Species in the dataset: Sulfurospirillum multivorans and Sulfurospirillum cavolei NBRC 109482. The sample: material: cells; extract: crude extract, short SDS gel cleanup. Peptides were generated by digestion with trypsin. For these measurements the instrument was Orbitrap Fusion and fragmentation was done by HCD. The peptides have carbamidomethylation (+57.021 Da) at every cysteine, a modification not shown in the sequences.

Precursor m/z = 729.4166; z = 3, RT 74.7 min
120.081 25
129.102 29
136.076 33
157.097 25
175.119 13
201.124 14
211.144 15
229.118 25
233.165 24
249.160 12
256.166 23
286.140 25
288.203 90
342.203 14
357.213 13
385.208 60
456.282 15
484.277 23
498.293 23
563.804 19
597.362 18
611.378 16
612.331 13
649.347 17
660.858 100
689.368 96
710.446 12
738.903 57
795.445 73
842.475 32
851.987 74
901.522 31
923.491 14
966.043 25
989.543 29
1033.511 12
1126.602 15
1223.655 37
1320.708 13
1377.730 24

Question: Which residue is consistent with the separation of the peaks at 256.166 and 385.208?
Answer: Here the gap is 129.042, a match for glutamate (E) with its residue mass of 129.043.

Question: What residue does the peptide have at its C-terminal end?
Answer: R (arginine).

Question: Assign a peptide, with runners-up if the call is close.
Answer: VGVEVILVGPPHFLPQTDLR
Confidence: 99%

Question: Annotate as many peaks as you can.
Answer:
120.081  F immonium
129.102  a2
157.097  b2
175.119  y1
201.124  internal-VE-CO
211.144  internal-LP
229.118  internal-VE
256.166  b3
286.140  internal-GVE
288.203  y2
342.203  internal-EVI
357.213  a4
385.208  b4
456.282  a5
484.277  b5
563.804  y9 2+
597.362  b6
612.331  y10 2+
660.858  y11 2+
689.368  y12 2+
710.446  b7
738.903  y13 2+
795.445  y14 2+
842.475  y7
851.987  y15 2+
901.522  y16 2+
966.043  y17 2+
989.543  y8
1126.602  y9
1223.655  y10
1320.708  y11
1377.730  y12

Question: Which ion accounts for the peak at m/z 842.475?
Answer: The peak at m/z 842.475 is the ion y7, which here means the last 7 residues (LPQTDLR), charge 1+.